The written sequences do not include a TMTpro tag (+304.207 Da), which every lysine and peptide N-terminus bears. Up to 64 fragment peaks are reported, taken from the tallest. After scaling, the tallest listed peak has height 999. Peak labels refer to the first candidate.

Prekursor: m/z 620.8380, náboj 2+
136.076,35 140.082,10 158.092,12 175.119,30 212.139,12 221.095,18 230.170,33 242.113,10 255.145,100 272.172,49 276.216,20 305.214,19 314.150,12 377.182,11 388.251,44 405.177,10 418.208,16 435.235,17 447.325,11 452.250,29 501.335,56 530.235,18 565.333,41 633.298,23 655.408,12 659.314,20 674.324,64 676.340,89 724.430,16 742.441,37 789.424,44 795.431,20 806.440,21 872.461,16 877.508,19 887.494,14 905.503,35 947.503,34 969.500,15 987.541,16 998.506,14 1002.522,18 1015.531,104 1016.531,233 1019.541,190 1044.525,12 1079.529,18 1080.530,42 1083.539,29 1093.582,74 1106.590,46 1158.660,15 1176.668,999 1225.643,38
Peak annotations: y(1) +R = 175.119, y(2) +P = 272.172, y(3) +Y = 435.235, y(6) +PGS = 676.340, y(7) +L = 789.424, b(1) +M[Oxidation] = 452.250, b(2) +L = 565.333, b(5) +PGS = 806.440, b(6) +Y = 969.500, y(1)-NH3 = 158.092, y(2)-NH3 = 255.145, y(3)-NH3 = 418.208, y(6)-NH3 = 659.314, b(2)-CH4SO = 501.335, b(4)-CH4SO = 655.408, b(5)-CH4SO = 742.441, b(6)-CH4SO = 905.503, immonium Y = 136.076, intact tag = 305.214
Candidate: M[Oxidation]LPGSYPR, 0.99
Monoisotopic mass: 1239.6606 Da
Mass error: +0.7 ppm
Bonds covered: 5 of 7
Order taken from the database: P3-S5

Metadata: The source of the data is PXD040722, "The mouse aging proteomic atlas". Source species: Mus musculus. The sample: strain: C57BL/6J; genotype: wild type; mixed in run: ages 6, 15, 24 and 30 months. The protease used was trypsin. Data were collected on Orbitrap Fusion Lumos.